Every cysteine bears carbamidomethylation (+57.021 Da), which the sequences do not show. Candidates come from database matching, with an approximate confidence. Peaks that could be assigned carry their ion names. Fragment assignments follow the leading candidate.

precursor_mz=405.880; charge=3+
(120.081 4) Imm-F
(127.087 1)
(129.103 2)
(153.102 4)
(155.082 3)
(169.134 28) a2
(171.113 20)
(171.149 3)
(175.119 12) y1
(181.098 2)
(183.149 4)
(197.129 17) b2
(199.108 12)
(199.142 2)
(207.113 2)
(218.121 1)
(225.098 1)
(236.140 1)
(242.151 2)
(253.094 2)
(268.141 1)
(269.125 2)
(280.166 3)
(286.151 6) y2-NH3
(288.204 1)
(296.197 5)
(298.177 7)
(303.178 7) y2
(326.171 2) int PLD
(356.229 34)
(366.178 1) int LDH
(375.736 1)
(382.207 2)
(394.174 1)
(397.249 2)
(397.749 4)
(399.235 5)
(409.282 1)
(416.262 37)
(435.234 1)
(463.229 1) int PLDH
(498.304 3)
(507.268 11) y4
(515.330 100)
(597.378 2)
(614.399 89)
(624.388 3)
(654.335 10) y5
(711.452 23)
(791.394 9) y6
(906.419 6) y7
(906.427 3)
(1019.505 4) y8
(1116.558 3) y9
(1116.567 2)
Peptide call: VPLDHFGFQR, near certain
Bond coverage: 8 of 9
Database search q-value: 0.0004
Residues the ladder does not order: G7-F8

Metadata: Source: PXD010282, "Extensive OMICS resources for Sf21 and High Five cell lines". The study covers Spodoptera frugiperda and Trichoplusia ni. Experimental condition: strain: High Five; material: cells; extract: tryptic peptides, high pH reversed-phase prefractionated; method: MaxQuant Andromeda peak list, HCD FTMS. Protease used: trypsin. Processing: isotope clusters collapsed and converted to charge 1; other peaks left as measured.